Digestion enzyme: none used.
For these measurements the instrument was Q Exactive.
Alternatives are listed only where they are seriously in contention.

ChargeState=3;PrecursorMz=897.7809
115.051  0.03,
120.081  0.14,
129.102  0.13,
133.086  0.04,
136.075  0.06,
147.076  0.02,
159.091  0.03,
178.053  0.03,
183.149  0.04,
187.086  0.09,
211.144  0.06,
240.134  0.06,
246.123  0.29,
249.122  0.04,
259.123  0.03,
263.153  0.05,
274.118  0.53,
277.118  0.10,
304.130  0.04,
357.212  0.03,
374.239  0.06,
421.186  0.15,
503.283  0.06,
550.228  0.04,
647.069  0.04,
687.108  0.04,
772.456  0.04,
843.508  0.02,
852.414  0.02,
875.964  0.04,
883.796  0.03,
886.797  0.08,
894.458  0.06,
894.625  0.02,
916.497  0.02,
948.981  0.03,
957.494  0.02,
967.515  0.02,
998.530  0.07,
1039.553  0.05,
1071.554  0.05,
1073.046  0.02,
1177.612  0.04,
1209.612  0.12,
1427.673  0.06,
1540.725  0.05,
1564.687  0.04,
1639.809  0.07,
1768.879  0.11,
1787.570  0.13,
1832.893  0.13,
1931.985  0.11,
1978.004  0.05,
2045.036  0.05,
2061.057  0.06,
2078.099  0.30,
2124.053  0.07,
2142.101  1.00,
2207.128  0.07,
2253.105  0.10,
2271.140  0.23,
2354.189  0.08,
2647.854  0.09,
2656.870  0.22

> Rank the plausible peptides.
SWFEPLVEDM(+15.99)QRQWAGLVEKVQ
Confidence: confident

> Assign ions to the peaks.
imm(F) 120.081
y1 147.076
imm(W) 159.091
int. PL-CO 183.149
int. PL 211.144
a2 246.123
int. FE-CO 249.122
b2 274.118
int. FE 277.118
y3-NH3 357.212
y3 374.239
b3 421.186
y4 503.283
b4 550.228
y7 772.456
y18-CH4SO++ 1039.553
y18++ 1071.554
y20-CH4SO++ 1177.612
y20++ 1209.612
y15 1832.893
y17 2045.036
y18-CH4SO 2078.099
y18 2142.101
y19-H2O 2253.105
y19 2271.140

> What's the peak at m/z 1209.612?
Peak m/z 1209.612 -> y20++: the last 20 residues (FEPLVEDMQRQWAGLVEKVQ), charge 2+.

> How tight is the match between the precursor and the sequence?
From the calculated m/z, 897.7794, an error of +1.7 ppm follows.

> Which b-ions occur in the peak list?
b2, b3 and b4.

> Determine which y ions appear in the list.
y1, y3, y4, y7, y15, y17, y18, y19 and y20.